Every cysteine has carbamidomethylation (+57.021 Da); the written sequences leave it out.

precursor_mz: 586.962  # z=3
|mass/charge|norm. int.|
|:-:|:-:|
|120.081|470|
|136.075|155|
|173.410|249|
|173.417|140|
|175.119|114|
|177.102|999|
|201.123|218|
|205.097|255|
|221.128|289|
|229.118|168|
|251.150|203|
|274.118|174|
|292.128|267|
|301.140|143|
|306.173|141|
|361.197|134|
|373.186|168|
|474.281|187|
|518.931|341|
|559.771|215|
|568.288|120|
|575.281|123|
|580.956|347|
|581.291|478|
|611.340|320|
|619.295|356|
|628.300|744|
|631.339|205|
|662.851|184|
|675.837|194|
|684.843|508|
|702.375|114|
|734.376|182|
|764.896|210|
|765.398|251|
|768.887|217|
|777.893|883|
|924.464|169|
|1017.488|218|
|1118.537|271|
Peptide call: GFSVLHTYQDHLWR - 99%
Modified residues: none
Elemental formula: C82H115N23O21
Monoisotopic mass: 1757.8638 Da
Explained intensity: 77%
Bond coverage: 10 of 13
Precursor neutral mass: 1757.864 Da
Order taken from the database: G1-F2, Y8-D10
Ions assigned: 120.081 -> imm F, 136.075 -> imm Y, 175.119 -> y1, 177.102 -> a2, 205.097 -> b2, 251.150 -> internal LH, 274.118 -> b3-18, 292.128 -> b3, 306.173 -> y4^2, 361.197 -> y2, 373.186 -> b4-18, 474.281 -> y3, 518.931 -> y12^3, 559.771 -> y8^2, 580.956 -> precursor-18^3, 581.291 -> precursor-18^3 M+1, 611.340 -> y4, 619.295 -> y9-18^2, 628.300 -> y9^2, 675.837 -> y10-18^2, 684.843 -> y10^2, 734.376 -> y11^2, 768.887 -> y12-18^2, 777.893 -> y12^2, 1017.488 -> y7, 1118.537 -> y8

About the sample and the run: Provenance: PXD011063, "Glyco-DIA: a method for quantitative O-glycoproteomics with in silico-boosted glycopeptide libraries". The sample was sourced from Homo sapiens. Sample details: material: cells; extract: tryptic digest, VVA lectin enrichment (Tn glycopeptides). The sample was digested using trypsin. Data were collected with HCD fragmentation on Orbitrap Fusion.